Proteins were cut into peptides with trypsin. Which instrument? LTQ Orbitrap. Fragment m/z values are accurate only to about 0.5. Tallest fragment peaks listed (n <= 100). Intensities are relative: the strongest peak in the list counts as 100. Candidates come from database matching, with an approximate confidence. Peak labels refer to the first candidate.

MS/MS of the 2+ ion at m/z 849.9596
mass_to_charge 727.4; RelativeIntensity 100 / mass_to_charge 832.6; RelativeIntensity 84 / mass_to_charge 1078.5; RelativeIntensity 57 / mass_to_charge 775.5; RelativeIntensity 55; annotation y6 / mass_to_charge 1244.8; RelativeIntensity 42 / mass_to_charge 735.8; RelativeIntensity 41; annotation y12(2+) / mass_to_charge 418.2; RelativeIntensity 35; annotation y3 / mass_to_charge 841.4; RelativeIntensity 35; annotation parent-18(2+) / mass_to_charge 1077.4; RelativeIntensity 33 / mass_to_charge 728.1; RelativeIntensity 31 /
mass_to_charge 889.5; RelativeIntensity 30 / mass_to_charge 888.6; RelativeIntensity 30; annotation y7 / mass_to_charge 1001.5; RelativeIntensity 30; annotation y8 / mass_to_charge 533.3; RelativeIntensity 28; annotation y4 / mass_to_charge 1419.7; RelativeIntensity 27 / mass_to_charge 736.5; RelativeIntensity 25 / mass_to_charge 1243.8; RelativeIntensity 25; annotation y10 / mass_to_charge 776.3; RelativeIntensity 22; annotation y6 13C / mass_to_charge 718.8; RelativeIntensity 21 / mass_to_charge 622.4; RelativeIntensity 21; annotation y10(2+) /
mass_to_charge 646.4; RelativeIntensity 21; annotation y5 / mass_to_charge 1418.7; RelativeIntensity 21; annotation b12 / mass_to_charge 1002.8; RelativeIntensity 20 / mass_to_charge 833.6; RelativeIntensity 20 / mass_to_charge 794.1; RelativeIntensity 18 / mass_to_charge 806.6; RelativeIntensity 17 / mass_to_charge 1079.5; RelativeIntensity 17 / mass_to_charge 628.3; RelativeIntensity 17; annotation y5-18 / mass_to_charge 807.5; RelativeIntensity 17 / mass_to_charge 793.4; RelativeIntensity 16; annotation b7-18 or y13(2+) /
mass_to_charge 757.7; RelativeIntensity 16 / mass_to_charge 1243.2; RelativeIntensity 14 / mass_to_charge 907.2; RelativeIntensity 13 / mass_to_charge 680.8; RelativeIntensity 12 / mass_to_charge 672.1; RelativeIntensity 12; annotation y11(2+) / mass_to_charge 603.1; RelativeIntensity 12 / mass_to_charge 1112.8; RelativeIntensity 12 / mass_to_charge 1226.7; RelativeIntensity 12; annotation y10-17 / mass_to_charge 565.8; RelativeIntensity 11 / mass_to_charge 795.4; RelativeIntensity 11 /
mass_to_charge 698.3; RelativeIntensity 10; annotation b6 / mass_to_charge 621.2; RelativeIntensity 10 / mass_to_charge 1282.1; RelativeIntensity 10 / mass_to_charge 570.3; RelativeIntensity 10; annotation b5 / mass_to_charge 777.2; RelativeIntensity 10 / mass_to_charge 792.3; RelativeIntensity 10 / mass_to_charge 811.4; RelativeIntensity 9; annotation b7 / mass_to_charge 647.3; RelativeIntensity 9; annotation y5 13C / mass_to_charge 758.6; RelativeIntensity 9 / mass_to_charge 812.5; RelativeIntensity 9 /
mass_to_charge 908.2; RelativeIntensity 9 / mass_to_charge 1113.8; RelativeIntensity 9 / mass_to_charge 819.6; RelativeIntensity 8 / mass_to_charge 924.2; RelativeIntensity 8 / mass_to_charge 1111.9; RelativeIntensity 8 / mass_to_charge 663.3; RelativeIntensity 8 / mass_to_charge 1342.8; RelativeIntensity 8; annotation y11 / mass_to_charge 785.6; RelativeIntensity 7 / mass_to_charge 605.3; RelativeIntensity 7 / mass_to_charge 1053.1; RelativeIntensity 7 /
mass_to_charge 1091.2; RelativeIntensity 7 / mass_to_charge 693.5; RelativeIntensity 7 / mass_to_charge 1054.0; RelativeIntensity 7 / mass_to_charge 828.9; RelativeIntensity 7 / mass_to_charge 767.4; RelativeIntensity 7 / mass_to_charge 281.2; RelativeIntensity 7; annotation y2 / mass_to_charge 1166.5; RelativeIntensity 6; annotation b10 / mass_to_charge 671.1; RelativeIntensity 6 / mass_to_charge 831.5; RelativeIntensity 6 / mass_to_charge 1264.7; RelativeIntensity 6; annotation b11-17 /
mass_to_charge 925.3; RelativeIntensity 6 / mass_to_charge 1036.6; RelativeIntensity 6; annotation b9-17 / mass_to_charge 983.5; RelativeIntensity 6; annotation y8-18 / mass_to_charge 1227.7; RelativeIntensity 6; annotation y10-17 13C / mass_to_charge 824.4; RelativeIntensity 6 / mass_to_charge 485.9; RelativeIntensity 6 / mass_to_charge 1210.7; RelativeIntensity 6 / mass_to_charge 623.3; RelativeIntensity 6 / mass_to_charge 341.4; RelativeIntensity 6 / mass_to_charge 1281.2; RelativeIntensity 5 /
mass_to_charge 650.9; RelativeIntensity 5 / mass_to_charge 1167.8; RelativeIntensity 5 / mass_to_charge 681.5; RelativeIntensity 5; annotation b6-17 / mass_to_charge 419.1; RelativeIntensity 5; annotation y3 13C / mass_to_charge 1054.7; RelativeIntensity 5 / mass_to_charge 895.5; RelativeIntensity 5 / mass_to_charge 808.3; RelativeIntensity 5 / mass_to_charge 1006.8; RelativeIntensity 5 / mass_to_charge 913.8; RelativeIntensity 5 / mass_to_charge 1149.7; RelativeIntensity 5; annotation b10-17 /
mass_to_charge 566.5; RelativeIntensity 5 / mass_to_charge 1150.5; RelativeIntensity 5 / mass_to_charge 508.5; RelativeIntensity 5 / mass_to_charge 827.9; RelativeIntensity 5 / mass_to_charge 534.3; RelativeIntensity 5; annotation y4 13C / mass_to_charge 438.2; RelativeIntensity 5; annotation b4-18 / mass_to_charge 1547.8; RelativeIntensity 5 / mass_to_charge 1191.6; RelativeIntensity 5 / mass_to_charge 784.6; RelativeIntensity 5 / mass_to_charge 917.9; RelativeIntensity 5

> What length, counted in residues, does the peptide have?
Residue count: 14.

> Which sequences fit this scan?
- IDQVNQLLELDHQK[+6.0201]: 99%

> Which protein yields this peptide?
COP9 signalosome complex subunit 2 (Cops2, P61202), residues 402 to 415.

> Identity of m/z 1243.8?
The peak at m/z 1243.8 is y10: the last 10 residues (NQLLELDHQK), charge 1+.